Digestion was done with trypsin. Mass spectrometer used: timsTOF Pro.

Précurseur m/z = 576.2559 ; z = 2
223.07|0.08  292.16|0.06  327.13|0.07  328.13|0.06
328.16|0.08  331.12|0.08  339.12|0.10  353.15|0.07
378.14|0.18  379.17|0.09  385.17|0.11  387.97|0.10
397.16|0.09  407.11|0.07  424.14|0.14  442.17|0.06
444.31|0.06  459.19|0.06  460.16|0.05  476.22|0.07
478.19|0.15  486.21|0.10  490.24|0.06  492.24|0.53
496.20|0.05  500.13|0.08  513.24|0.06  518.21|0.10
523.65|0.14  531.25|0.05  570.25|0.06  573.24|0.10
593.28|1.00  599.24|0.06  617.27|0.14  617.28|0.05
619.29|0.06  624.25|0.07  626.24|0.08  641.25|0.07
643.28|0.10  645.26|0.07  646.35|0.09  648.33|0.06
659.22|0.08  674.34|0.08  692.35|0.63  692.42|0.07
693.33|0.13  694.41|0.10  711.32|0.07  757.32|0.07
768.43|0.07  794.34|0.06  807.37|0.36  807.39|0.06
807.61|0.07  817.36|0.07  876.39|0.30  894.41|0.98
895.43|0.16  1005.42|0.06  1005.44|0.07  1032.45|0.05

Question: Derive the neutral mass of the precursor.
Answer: 1150.497 Da; that is (m/z − 1.00728) times 2.

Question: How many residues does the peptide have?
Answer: The peptide has 10 residues.

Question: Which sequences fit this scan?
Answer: EQSDVTTSER - 99%

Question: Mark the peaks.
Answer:
- b3-H2O, 327.13
- internal QSD, 331.12
- b4, 460.16
- y4, 492.24
- y5, 593.28
- y6-H2O, 674.34
- y6, 692.35
- y7, 807.37
- y8-H2O, 876.39
- y8, 894.41
- y9-NH3, 1005.44

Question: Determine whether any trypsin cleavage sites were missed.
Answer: There are none.